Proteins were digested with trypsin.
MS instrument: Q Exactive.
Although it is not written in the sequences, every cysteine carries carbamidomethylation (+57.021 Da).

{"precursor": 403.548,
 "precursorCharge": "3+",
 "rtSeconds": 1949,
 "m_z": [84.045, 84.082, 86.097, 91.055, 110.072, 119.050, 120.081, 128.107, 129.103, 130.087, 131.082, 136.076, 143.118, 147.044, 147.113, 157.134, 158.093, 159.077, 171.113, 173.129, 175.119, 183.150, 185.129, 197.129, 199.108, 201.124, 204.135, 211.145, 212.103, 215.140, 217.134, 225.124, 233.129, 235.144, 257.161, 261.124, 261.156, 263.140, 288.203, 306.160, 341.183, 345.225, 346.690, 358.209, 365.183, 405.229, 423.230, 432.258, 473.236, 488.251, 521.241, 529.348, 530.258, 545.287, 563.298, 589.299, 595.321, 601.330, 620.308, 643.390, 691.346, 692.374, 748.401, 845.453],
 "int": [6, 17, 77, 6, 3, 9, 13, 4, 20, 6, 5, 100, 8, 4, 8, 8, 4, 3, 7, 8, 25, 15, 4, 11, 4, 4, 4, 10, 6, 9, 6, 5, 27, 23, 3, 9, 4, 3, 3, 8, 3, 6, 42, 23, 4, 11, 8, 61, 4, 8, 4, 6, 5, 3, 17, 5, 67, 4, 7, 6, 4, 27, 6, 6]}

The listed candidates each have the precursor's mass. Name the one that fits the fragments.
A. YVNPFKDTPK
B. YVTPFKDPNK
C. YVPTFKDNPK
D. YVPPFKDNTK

The answer is B.

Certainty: secure
Peak annotations: 84.082 -> imm(K-NH3), 120.081 -> imm(F), 129.103 -> y1-H2O, 130.087 -> y1-NH3, 131.082 -> y2++, 136.076 -> imm(Y), 147.113 -> y1, 235.144 -> a2, 261.156 -> y2, 263.140 -> b2, 341.183 -> y3-NH3, 358.209 -> y3, 423.230 -> y7++, 473.236 -> y4, 488.251 -> internal-PFKD, 601.330 -> y5, 748.401 -> y6, 845.453 -> y7